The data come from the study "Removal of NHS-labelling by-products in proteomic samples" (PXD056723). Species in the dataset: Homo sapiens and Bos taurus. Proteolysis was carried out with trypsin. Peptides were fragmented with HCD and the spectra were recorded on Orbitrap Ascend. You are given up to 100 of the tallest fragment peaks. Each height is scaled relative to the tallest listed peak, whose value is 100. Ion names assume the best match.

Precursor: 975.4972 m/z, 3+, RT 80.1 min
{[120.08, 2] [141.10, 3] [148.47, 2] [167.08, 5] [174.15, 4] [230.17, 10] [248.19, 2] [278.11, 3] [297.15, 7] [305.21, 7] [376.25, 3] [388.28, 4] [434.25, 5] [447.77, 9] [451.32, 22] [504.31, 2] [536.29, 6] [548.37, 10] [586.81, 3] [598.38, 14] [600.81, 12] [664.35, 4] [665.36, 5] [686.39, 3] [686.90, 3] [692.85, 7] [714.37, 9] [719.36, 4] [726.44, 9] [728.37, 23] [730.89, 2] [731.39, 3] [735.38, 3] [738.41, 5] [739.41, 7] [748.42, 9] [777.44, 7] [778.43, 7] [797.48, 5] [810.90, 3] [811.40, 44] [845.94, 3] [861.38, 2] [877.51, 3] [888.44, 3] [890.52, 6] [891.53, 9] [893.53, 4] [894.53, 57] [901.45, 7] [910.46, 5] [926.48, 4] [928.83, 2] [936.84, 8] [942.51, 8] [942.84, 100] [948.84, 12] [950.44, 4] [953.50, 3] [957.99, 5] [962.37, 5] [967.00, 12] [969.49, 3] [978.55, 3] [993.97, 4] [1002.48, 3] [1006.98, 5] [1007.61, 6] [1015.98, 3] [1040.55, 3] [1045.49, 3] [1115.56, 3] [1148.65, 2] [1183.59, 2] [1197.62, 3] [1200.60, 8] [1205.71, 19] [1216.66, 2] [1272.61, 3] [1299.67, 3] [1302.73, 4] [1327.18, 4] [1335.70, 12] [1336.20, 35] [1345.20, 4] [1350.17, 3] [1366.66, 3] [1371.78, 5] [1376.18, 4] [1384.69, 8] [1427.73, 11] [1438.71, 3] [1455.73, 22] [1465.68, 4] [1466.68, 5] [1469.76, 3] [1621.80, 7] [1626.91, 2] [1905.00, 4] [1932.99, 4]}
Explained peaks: 451.32 (y1), 598.38 (y2), 726.44 (y3), 797.48 (y4), 894.53 (y5), 447.77 (y5++), 1007.61 (y6), 504.31 (y6++), 1205.71 (y8), 1469.76 (y10), 735.38 (y10++), 434.25 (b1), 748.42 (b4), 536.29 (b7++), 1200.60 (b8), 600.81 (b8++), 1384.69 (b10), 692.85 (b10++), 1455.73 (b11), 728.37 (b11++), 1015.98 (b16++), 877.51 (y5-NH3), 1371.78 (y10-H3PO4), 686.39 (y10-H3PO4++), 1626.91 (y13-H3PO4), 731.39 (b4-NH3), 1183.59 (b8-NH3), 719.36 (b11-H2O++), 1621.80 (b13-H3PO4), 811.40 (b13-H3PO4++), 910.46 (b15-H3PO4++), 950.44 (b15-H2O++), 1932.99 (b16-H3PO4), 967.00 (b16-H3PO4++), 1006.98 (b16-H2O++), 1427.73 (a11), 942.84 (parent-H3PO4+++), 969.49 (parent-H2O+++), 297.15 (internal-PAQ), 120.08 (immonium F), 305.21 (whole tag), 686.90 (y10-H3PO4++ iso1)
Sequence: [TMTpro]-EASRPPEEPSAPS[Phospho]PTLPAQFK[TMTpro]
Match confidence: near certain
Mods: a TMTpro tag on the N-terminus, phosphorylation on S13 and a TMTpro tag on K21; Error: -9.6 ppm; Intensity explained: 63%; Backbone bonds with an ion: 13 of 20; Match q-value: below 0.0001; From protein: Negative elongation factor A (NELFA, Q9H3P2); Residues: 351-371; Protein's organism: Homo sapiens; Observed mass: 2923.470 Da